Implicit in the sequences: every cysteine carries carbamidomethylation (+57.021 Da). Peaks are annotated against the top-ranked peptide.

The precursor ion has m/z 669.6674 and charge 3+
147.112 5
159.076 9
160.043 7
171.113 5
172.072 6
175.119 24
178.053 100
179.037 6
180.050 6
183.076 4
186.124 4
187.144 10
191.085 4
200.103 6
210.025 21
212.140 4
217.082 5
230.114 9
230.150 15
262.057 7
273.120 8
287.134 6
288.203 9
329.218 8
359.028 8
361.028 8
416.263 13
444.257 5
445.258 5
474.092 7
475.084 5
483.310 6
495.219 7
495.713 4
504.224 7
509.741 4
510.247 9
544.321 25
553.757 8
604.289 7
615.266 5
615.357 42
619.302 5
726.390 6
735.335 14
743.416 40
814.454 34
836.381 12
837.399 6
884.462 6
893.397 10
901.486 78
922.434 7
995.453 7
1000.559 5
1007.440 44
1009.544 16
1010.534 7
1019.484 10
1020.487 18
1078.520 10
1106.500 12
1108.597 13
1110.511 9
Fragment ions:
- 175.119: y1 +R
- 288.203: y2 +L
- 416.263: y3 +Q
- 544.321: y4 +Q
- 615.357: y5 +A
- 743.416: y6 +Q
- 814.454: y7 +A
- 901.486: y8 +S
- 1000.559: y9 +V
- 604.289: b5
- 735.335: b6 +M
- 836.381: b7 +T
- 893.397: b8 +G
- 1007.440: b9 +N
- 504.224: b9 2+
- 1106.500: b10 +V
- 553.757: b10 2+
- 726.390: y6-NH3
- 884.462: y8-NH3
- 495.219: b9-H2O 2+
- 495.713: b9-NH3 2+
- 191.085: a2
- 1078.520: a10
- 159.076: int(TG)
- 172.072: int(GN)
- 200.103: int(AQ)
- 230.114: int(QT)
- 273.120: int(TGN)
- 287.134: int(SAQ)
Suggested sequence: SMRQTMTGNVSAQAQQLR
ID confidence: 99%
Other possibilities: none
PTMs: none
Theoretical neutral mass: 2005.9786 Da
Precursor error: +0.9 ppm
Matched intensity: 56%
Species: Leishmania tarentolae
Observed mass: 2005.980 Da

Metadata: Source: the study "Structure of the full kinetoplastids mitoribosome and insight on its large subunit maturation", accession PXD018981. The study's record names Leishmania tarentolae and Trypanosoma cruzi cruzi. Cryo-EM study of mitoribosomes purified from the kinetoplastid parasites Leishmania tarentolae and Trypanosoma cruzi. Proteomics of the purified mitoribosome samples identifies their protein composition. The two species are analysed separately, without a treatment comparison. The proteins underwent trypsin digestion. The measurements used Q Exactive as the mass spectrometer and HCD for fragmentation.